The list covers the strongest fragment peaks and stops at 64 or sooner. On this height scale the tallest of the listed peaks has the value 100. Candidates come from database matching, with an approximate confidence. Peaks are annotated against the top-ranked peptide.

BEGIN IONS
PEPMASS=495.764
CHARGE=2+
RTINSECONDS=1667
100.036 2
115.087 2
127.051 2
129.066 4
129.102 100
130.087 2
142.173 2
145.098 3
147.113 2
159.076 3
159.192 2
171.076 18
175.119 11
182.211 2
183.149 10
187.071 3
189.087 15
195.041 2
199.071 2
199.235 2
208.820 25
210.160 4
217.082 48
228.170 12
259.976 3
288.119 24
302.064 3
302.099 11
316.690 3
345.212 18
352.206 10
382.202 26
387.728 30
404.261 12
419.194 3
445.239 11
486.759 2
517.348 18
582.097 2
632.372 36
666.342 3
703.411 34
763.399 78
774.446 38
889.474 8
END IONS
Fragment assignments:
  175.119 y_1
  404.261 y_3
  517.348 y_4
  632.372 y_5
  316.690 y_5++
  703.411 y_6
  352.206 y_6++
  774.446 y_7
  387.728 y_7++
  889.474 y_8
  445.239 y_8++
  217.082 b_2
  288.119 b_3
  199.071 b_2-H2O
  189.087 a_2
  486.759 prec-H2O++
  159.076 int(DA-CO)
  187.071 int(DA)
Call: TDAADLTKR 99%
Calculated monoisotopic mass: 989.5142 Da | Bond coverage: 7 of 8

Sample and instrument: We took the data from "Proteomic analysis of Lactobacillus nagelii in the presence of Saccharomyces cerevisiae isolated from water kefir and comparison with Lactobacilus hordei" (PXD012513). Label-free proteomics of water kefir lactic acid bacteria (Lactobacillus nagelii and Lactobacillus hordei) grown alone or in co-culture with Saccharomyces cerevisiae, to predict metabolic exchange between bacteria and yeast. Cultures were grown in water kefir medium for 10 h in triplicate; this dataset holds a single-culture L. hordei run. Sample conditions: organism: Liquorilactobacillus hordei; strain: TMW 1.1822; material: whole culture cells; treatment: none (single culture); time: 10 hour; medium: water kefir medium. The peptides result from digestion with trypsin. Tandem mass spectra were obtained on Q Exactive HF by means of HCD fragmentation.